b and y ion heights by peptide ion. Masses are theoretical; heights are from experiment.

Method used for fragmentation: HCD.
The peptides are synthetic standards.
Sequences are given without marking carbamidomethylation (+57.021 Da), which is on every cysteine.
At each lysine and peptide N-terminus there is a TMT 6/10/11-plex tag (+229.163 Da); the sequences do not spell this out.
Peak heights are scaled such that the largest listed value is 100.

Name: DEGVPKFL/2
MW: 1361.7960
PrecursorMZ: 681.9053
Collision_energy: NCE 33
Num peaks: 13
132.102 1 y1
345.197 33 b1
474.240 31 b2
531.261 22 b3
542.824 40 b6++
616.358 57 b7++
630.330 91 b4
636.428 6 y3
727.382 2 b5
733.481 100 y4
832.549 3 y5
889.571 18 y6
1018.613 9 y7

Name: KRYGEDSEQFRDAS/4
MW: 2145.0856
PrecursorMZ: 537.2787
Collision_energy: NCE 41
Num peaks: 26
106.050 10 y1
177.087 1 y2
248.515 5 b2+++
294.218 2 b1++
321.876 4 b4+++
364.890 15 b5+++
372.268 4 b2++
403.233 100 b6+++
432.243 15 b7+++
448.215 11 y4
475.258 27 b8+++
482.311 2 b4++
517.944 6 b9+++
546.832 8 b5++
566.967 2 b10+++
595.283 32 y5
604.345 51 b6++
619.000 2 b11+++
647.861 10 b7++
657.343 7 b12+++
712.383 19 b8++
723.342 19 y6
776.412 6 b9++
849.946 2 b10++
852.385 6 y7
939.417 11 y8

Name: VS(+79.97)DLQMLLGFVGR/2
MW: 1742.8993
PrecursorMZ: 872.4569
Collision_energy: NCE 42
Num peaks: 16
175.119 100 y1
232.140 29 y2
329.239 68 b1
331.209 26 y3
478.277 15 y4
535.299 47 y5
611.264 22 b3
648.383 32 y6
724.348 11 b4
761.467 29 y7
852.407 30 b5
892.507 26 y8
983.447 19 b6
1020.566 25 y9
1133.650 95 y10
1248.677 15 y11

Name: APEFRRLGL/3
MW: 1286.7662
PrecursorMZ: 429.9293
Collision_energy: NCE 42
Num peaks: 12
132.102 11 y1
189.123 7 y2
301.207 100 b1
302.207 11 y3
381.243 15 y6++
398.260 5 b2
415.740 5 b5++
458.309 6 y4
494.290 6 y8++
527.303 26 b3
674.371 2 b4
830.472 1 b5

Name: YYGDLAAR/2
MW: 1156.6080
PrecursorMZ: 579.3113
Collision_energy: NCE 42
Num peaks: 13
175.119 71 y1
246.156 6 y2
317.193 8 y3
393.234 25 b1
430.277 78 y4
545.304 2 y5
556.297 10 b2
602.326 7 y6
613.318 8 b3
728.345 100 b4
765.389 14 y7
841.429 24 b5
912.466 11 b6